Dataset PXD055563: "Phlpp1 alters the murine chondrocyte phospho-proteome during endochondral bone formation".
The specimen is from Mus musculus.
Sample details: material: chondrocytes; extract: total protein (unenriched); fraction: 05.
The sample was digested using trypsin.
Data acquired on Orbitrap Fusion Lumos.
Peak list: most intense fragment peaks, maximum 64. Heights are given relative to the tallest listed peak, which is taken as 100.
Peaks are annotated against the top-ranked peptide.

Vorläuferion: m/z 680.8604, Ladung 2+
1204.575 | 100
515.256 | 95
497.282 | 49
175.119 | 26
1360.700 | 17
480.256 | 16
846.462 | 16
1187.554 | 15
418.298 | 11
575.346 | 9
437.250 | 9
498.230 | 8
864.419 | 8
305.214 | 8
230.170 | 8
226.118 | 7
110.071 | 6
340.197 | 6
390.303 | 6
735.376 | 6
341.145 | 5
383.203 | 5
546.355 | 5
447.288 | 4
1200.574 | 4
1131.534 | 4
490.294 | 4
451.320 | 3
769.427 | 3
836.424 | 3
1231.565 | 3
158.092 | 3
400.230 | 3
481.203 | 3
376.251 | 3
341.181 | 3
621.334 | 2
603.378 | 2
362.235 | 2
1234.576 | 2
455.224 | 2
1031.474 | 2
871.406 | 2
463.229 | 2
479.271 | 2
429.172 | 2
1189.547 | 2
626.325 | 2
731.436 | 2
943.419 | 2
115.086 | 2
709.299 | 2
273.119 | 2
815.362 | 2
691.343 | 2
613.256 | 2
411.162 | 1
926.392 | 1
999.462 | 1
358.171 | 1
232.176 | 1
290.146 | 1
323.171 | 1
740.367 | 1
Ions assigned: 175.119: y1 | 290.146: y2 | 515.256: y4 | 815.362: y7 | 943.419: y8 | 418.298: b1 | 546.355: b2 | 603.378: b3 | 731.436: b4 | 846.462: b5 | 158.092: y1-NH3 | 273.119: y2-NH3 | 498.230: y4-NH3 | 613.256: y5-NH3 | 926.392: y8-NH3 | 390.303: a1 | 341.145: internal QDP | 429.172: internal QGQD | 305.214: cleaved tag
Candidates:
1) [TMTpro]-IQGQDPQDR	firm
Elemental formula: C50[13C]7H94N16[15N]2O20
Precursor error: -0.4 ppm
Intensity explained: 37%
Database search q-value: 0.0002
Protein: C-type mannose receptor 2 (Mrc2, Q64449)
Protein positions: 985-993
Organism: Mus musculus